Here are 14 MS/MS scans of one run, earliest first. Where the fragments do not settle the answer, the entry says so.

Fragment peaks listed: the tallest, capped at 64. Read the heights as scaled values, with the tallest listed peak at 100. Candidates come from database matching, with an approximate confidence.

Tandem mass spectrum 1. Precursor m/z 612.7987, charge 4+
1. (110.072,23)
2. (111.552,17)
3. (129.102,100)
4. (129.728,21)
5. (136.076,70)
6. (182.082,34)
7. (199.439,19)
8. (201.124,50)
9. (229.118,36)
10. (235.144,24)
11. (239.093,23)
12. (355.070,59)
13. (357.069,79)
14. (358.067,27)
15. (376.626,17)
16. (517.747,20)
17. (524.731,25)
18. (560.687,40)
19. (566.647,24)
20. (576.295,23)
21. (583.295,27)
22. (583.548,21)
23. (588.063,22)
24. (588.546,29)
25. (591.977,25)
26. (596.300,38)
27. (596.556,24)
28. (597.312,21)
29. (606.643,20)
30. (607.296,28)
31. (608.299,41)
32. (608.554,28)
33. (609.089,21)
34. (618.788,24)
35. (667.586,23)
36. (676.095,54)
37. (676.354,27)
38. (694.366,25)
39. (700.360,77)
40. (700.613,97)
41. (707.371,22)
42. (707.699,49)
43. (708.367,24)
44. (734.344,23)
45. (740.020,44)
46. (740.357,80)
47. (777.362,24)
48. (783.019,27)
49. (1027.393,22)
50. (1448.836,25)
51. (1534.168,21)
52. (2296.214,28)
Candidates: not identified
Precursor neutral mass: 2447.166 Da

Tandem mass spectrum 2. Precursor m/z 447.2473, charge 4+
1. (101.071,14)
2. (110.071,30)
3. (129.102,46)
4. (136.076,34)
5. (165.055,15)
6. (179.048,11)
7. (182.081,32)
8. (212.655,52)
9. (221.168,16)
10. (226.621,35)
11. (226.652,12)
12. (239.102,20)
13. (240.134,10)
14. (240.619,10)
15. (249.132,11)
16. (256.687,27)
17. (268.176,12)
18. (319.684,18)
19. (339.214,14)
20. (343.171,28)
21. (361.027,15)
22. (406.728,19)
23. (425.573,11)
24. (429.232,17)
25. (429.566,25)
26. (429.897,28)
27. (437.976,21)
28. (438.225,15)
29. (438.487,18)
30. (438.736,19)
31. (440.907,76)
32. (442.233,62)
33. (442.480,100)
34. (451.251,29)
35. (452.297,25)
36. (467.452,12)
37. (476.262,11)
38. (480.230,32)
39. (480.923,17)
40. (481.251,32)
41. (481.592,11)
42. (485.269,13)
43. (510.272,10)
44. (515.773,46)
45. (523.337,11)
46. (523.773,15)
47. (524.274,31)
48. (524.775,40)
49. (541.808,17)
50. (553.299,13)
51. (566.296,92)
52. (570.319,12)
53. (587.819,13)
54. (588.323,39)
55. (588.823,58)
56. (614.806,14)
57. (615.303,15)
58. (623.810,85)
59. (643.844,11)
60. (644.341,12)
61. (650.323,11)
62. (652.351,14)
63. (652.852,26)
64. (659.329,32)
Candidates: unidentified
Precursor neutral mass: 1784.960 Da

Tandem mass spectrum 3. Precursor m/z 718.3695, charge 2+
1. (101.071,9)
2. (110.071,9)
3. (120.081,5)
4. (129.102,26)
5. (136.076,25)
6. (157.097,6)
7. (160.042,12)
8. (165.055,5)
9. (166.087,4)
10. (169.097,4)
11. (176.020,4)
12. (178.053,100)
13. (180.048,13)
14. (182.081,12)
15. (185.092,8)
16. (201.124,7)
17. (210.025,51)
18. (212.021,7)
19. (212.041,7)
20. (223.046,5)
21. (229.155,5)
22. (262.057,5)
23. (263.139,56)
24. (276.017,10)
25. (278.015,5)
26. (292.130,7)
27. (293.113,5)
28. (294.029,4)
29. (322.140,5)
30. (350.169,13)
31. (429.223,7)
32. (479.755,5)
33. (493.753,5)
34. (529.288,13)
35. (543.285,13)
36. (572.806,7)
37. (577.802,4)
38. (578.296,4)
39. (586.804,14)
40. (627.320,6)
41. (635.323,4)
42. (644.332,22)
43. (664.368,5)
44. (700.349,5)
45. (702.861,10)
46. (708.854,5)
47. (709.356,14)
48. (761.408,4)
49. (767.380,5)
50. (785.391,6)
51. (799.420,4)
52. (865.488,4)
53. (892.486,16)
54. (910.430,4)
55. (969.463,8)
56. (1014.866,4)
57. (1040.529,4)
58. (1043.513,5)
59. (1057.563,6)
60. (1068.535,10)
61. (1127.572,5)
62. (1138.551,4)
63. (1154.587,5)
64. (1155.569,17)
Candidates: unidentified
Precursor neutral mass: 1434.724 Da

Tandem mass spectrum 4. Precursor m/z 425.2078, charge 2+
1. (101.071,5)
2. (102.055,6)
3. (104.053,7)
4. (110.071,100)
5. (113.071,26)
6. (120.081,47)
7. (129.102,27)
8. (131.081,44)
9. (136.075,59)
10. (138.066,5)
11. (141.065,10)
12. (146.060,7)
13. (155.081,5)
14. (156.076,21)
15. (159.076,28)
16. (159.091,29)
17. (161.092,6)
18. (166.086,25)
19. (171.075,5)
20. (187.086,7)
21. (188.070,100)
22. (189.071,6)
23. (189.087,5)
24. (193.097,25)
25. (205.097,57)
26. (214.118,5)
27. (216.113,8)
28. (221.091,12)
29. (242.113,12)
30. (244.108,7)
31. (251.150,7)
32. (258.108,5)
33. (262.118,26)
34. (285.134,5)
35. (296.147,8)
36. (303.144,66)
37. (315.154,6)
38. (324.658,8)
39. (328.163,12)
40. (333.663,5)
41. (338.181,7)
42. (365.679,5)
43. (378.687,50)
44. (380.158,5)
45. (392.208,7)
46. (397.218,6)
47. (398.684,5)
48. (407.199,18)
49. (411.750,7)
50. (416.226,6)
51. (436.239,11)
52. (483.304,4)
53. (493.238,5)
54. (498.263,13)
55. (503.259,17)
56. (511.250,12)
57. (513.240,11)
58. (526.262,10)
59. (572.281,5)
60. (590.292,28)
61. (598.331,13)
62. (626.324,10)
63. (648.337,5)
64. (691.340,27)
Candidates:
1) GTTSSLHF, 99%
Formula: C37H56N10O13; Precursor mass error: -2.1 ppm; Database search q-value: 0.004; Source protein: G-rich sequence factor 1 (GRSF1, Q12849); Precursor neutral mass: 848.401 Da; Residues whose order the peaks leave open: G1-T2
Interpreted peaks:
110.071 → Imm-H
120.081 → Imm-F
131.081 → a2
141.065 → b2-H2O
159.076 → b2
166.086 → y1
242.113 → b3-H2O
285.134 → y2-H2O
303.144 → y2
333.663 → b7-H2O++
338.181 → int SLH
416.226 → y3
503.259 → y4
572.281 → y5-H2O
590.292 → y5
691.340 → y6

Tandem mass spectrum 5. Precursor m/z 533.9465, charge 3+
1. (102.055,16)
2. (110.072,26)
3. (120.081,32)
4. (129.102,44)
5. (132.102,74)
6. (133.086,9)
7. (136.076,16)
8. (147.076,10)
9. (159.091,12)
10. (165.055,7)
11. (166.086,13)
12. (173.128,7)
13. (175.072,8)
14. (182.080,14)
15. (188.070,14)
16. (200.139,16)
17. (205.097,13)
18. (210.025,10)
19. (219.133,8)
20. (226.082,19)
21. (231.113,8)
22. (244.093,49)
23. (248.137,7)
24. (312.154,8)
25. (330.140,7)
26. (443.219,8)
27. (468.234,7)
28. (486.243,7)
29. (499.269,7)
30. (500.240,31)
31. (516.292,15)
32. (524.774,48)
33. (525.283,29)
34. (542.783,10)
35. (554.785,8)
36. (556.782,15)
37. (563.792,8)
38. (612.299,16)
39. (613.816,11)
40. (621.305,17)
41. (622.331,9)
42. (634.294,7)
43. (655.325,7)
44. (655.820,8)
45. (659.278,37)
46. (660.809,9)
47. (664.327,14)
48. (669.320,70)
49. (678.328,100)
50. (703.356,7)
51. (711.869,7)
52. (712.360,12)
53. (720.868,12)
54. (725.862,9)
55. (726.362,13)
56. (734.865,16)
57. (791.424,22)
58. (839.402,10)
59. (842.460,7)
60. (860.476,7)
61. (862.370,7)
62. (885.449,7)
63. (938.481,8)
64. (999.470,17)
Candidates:
1) ENIPIRHHEDNLL, 99%
Formula: C69H110N22O22; Precursor mass error: +0.7 ppm; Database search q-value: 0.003; Source protein: U5 small nuclear ribonucleoprotein 200 kDa helicase (SNRNP200, O75643); Precursor neutral mass: 1598.818 Da; Residues whose order the peaks leave open: E1-N2, P4-H7
Interpreted peaks:
102.055 → a1
110.072 → Imm-H
132.102 → y1
226.082 → b2-H2O
244.093 → b2
499.269 → b8++
554.785 → b9-H2O++
563.792 → b9++
612.299 → b10-H2O++
613.816 → y10-NH3++
621.305 → b10++
622.331 → y10++
669.320 → b11-H2O++
678.328 → b11++
725.862 → b12-H2O++
726.362 → b12-NH3++
734.865 → b12++
842.460 → b7-H2O
860.476 → b7

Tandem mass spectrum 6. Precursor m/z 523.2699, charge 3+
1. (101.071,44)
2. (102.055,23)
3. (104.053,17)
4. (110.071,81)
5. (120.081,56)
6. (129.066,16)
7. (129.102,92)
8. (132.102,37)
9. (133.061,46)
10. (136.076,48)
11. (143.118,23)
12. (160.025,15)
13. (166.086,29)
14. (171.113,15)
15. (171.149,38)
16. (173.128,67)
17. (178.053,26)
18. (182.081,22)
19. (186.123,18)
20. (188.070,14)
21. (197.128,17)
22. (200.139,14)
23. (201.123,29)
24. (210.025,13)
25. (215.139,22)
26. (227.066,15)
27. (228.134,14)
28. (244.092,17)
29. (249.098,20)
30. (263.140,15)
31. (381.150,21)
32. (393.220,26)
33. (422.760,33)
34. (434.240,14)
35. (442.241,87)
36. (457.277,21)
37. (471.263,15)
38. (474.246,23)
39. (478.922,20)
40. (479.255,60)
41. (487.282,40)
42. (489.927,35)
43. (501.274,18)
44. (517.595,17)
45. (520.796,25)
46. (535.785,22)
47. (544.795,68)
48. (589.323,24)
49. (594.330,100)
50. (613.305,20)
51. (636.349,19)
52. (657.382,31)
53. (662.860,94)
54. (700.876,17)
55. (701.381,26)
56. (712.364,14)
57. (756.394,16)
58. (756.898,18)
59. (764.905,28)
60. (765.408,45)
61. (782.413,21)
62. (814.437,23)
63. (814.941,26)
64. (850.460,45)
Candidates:
1) DQHVDEAVPRVRF, 98%
Formula: C68H106N22O21; Precursor mass error: -1.5 ppm; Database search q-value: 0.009; Source protein: WD repeat-containing protein 13 (WDR13, Q9H1Z4); Precursor neutral mass: 1566.788 Da; Residues whose order the peaks leave open: D1-Q2, A7-R12
Interpreted peaks:
101.071 → Imm-Q
102.055 → Imm-E
110.071 → Imm-H
120.081 → Imm-F
166.086 → y1
227.066 → b2-NH3
244.092 → b2
381.150 → b3
422.760 → y7++
442.241 → y11+++
487.282 → y8++
517.595 → precursor-NH3+++
535.785 → y9-H2O++
544.795 → y9++
594.330 → y10++
657.382 → y5-NH3
662.860 → y11++

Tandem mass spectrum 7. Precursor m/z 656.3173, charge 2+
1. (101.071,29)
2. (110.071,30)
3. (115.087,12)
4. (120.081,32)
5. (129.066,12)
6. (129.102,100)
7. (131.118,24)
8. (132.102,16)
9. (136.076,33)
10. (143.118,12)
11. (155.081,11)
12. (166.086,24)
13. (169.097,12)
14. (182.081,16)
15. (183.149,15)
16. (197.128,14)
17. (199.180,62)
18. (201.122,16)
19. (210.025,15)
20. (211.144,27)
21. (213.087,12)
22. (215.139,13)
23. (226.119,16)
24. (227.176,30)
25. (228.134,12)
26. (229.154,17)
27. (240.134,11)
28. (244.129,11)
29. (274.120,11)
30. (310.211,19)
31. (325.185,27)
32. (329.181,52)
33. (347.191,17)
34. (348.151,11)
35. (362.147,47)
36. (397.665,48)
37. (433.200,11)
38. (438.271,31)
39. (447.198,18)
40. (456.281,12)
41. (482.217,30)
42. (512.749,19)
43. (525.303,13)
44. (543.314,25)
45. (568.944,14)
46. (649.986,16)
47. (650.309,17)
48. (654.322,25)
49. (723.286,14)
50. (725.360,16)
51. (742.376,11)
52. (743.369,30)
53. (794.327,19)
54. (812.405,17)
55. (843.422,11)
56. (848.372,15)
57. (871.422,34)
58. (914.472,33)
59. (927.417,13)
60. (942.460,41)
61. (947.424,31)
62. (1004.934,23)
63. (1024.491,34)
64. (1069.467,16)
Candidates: unassigned
Precursor neutral mass: 1310.620 Da

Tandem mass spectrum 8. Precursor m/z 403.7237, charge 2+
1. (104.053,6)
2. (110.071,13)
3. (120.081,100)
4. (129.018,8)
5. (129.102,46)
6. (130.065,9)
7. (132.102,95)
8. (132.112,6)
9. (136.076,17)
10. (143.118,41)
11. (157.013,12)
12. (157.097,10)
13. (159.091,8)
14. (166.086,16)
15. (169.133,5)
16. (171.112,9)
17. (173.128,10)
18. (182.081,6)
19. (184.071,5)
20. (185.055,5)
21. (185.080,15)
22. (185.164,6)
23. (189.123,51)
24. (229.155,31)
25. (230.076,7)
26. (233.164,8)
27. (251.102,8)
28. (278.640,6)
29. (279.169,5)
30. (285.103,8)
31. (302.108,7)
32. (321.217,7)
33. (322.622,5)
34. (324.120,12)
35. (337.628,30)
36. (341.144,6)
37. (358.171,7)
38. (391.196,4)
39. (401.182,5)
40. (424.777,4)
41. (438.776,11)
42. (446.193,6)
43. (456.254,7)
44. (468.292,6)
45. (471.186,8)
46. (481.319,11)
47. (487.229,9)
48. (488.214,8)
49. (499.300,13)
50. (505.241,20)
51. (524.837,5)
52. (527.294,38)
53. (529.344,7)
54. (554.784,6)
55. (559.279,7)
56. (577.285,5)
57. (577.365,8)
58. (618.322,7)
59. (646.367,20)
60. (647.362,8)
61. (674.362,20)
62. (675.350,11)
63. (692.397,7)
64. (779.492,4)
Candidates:
1) NDKFIGL, 90%
Formula: C37H59N9O11; Precursor mass error: -0.7 ppm; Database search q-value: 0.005; Source protein: Synaptic vesicle glycoprotein 2A (SV2A, Q7L0J3); Precursor neutral mass: 805.433 Da; Residues whose order the peaks leave open: none
Interpreted peaks:
120.081 → Imm-F
132.102 → y1
171.112 → y2-H2O
189.123 → y2
230.076 → b2
341.144 → b3-NH3
358.171 → b3
391.196 → int DKF
487.229 → b4-H2O
488.214 → b4-NH3
505.241 → b4
577.365 → y5
618.322 → b5
675.350 → b6
692.397 → y6

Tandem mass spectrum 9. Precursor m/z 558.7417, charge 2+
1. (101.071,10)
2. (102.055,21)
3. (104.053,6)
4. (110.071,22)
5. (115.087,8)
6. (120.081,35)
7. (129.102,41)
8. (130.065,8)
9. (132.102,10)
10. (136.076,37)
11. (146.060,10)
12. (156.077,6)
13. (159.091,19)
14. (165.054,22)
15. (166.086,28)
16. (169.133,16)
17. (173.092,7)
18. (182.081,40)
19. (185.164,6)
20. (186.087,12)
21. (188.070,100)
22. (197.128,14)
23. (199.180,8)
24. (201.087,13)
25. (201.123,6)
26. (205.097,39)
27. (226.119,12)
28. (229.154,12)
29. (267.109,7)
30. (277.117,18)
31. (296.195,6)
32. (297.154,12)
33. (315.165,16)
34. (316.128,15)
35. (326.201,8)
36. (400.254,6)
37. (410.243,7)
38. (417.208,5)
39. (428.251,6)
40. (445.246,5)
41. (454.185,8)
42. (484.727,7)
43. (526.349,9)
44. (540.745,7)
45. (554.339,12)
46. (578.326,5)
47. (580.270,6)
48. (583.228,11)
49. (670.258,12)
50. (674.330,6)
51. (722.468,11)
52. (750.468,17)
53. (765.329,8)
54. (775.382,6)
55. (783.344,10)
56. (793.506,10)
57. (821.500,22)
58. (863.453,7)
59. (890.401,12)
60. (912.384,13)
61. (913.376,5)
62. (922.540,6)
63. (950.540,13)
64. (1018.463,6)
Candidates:
1) ANMHESLEW, 95%
Formula: C48H69N13O16S; Precursor mass error: -1.6 ppm; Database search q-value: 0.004; Source protein: Exocyst complex component 4 (EXOC4, Q96A65); Precursor neutral mass: 1115.469 Da; Residues whose order the peaks leave open: A1-N2, M3-H4
Interpreted peaks:
102.055 → Imm-E
104.053 → Imm-M
110.071 → Imm-H
159.091 → Imm-W
186.087 → b2
205.097 → y1
316.128 → y2-H2O
454.185 → b4
583.228 → b5
670.258 → b6
765.329 → b7-H2O
783.344 → b7
912.384 → b8

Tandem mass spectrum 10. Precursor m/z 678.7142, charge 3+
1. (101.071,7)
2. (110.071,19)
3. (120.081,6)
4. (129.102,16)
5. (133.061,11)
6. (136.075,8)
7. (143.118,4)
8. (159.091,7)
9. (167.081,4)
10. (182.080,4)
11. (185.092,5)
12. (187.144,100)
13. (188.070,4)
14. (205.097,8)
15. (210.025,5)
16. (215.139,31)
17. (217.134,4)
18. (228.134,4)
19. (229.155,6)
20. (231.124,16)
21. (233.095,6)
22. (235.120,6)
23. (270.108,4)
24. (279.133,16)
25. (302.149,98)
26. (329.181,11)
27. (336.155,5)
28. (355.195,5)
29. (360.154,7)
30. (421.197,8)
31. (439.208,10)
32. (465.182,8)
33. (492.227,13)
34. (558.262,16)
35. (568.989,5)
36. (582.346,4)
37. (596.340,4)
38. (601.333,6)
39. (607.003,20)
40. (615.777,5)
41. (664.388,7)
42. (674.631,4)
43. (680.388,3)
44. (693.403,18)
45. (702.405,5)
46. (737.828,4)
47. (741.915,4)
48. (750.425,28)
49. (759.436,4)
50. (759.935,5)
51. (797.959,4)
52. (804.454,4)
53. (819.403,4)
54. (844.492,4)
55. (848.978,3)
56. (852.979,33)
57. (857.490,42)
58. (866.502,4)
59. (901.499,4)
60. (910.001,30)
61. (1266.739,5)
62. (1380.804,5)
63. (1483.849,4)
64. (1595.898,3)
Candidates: no peptide assigned
Precursor neutral mass: 2033.121 Da

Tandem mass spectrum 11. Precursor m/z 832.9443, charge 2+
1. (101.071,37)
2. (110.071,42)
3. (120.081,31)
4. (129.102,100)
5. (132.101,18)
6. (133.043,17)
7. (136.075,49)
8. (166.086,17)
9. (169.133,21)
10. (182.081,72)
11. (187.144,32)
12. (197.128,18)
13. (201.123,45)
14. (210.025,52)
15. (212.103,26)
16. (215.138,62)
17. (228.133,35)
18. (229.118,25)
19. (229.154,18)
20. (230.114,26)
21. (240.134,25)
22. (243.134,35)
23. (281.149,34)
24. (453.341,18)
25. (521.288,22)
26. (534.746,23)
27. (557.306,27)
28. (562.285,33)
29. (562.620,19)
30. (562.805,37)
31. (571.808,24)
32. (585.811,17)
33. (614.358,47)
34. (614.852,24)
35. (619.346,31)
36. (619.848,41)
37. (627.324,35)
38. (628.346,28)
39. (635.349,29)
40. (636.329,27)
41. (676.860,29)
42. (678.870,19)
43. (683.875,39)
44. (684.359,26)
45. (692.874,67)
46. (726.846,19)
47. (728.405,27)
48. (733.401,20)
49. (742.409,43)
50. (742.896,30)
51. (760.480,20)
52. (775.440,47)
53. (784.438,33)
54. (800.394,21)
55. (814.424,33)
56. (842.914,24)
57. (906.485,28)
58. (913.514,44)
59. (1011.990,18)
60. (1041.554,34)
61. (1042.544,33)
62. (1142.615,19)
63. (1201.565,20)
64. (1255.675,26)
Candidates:
1) DLRTAKEVQTIEVY, 99%
Formula: C73H121N19O25; Precursor mass error: -2.4 ppm; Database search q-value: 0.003; Source protein: THO complex subunit 6 (THOC6, Q86W42); Precursor neutral mass: 1663.874 Da; Residues whose order the peaks leave open: R3-A5, K6-V8
Interpreted peaks:
101.071 → Imm-Q
136.075 → Imm-Y
182.081 → y1
201.123 → a2
229.118 → b2
281.149 → y2
521.288 → b9++
557.306 → b5
562.805 → b10-H2O++
571.808 → b10++
619.346 → b11-H2O++
619.848 → b11-NH3++
628.346 → b11++
683.875 → b12-H2O++
684.359 → b12-NH3++
692.874 → b12++
733.401 → b13-H2O++
742.409 → b13++
775.440 → y13++
913.514 → b8
1041.554 → b9
1142.615 → b10

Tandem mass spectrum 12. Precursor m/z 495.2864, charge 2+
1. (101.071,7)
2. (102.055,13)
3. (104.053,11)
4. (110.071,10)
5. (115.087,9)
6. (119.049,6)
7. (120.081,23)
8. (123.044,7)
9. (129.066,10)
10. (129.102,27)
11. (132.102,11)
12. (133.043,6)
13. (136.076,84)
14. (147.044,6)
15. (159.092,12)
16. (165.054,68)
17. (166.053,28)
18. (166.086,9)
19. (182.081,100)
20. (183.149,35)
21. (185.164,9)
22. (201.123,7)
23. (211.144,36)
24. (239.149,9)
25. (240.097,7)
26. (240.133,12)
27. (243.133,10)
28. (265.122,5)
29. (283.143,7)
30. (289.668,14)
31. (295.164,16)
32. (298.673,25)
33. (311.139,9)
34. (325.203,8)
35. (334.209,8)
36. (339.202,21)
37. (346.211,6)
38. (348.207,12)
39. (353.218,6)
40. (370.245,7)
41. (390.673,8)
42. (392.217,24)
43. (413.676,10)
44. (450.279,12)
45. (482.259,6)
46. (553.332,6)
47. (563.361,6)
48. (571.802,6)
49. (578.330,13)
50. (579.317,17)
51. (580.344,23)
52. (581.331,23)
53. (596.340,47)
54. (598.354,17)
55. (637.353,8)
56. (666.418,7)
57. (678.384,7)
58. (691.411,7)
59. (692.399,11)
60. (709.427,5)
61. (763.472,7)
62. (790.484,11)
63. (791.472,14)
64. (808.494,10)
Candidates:
1) QKIEVPLY, 80%
Precursor neutral mass: 988.558 Da
Interpreted peaks:
101.071 → a1
102.055 → Imm-E
136.076 → Imm-Y
182.081 → y1
183.149 → int PL-CO
211.144 → int PL
239.149 → b2-H2O
240.133 → b2-NH3
243.133 → int IE
295.164 → y2
339.202 → b6-H2O++
348.207 → b6++
353.218 → b3-NH3
370.245 → b3
392.217 → y3
482.259 → b4-NH3
580.344 → b5-H2O
581.331 → b5-NH3
598.354 → b5
678.384 → b6-NH3
790.484 → b7-H2O
791.472 → b7-NH3
808.494 → b7

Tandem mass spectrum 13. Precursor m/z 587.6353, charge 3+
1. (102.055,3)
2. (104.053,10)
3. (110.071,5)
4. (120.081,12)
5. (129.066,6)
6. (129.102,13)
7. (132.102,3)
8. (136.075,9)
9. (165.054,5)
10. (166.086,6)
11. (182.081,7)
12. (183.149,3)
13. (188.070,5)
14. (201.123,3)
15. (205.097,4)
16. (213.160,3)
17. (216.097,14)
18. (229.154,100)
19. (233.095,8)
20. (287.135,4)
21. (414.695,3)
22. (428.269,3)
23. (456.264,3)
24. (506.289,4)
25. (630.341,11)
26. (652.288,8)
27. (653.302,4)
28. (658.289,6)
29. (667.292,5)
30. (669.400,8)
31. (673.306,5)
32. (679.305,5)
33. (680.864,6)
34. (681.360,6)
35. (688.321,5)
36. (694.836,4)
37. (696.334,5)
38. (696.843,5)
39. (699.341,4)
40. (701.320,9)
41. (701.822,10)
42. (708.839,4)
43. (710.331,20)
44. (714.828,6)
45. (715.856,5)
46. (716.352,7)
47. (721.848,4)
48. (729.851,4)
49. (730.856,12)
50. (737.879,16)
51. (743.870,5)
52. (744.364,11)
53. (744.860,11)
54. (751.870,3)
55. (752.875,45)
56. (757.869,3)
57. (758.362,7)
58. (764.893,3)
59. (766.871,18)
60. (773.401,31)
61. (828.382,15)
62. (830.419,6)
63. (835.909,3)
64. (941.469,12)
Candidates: no peptide assigned
Precursor neutral mass: 1759.884 Da

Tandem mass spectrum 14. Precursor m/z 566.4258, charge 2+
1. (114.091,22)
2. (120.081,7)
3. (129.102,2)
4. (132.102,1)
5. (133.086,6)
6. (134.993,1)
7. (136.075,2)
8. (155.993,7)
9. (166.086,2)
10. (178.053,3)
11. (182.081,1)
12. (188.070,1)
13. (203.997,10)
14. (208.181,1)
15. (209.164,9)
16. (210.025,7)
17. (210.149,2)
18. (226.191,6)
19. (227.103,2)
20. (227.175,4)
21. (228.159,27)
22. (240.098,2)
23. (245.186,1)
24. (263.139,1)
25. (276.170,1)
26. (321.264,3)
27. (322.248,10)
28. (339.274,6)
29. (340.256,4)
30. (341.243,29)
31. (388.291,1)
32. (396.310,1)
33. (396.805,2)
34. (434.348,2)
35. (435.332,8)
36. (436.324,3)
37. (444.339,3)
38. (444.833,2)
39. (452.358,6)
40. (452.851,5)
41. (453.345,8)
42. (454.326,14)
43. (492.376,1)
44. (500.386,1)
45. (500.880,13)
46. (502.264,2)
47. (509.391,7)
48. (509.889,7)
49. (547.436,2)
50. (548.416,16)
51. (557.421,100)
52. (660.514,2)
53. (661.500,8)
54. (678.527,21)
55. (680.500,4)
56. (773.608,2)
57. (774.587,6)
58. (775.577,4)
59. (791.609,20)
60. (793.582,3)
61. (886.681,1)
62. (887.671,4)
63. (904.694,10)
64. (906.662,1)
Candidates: no reliable match
Precursor neutral mass: 1130.837 Da

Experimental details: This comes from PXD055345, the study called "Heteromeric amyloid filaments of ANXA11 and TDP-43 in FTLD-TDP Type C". Species: Homo sapiens. Digestion of the proteins employed chymotrypsin. Instrument used: Q Exactive Plus. Fragmentation used: HCD.